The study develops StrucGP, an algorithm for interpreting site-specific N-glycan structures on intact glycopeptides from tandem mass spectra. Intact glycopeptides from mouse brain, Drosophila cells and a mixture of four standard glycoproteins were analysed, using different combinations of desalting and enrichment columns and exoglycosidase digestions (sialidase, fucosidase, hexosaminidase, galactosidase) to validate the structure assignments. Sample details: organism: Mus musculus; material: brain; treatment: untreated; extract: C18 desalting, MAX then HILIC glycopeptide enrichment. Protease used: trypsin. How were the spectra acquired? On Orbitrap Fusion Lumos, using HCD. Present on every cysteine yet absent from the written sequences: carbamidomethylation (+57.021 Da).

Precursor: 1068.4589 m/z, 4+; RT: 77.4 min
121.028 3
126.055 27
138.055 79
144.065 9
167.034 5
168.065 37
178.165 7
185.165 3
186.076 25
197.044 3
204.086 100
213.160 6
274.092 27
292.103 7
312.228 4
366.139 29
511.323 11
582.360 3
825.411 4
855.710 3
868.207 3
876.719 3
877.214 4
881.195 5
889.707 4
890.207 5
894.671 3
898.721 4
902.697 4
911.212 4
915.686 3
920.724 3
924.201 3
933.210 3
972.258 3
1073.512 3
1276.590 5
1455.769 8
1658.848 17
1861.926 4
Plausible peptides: {"VLVAPPSEEANTTK carrying about 2815 Da of N-glycan of unsettled composition": "90%"}
Measured neutral mass: 4269.806 Da
Peak assignments:
HexNAc fragment 138.055
HexNAc fragment 144.065
HexNAc-2H2O 168.065
a2 185.165
HexNAc-H2O 186.076
HexNAc 204.086
b2 213.160
NeuAc-H2O 274.092
NeuAc 292.103
b3 312.228
HexHexNAc 366.139
y10 1073.512
Y0 1455.769
Y1 1658.848
Y2 1861.926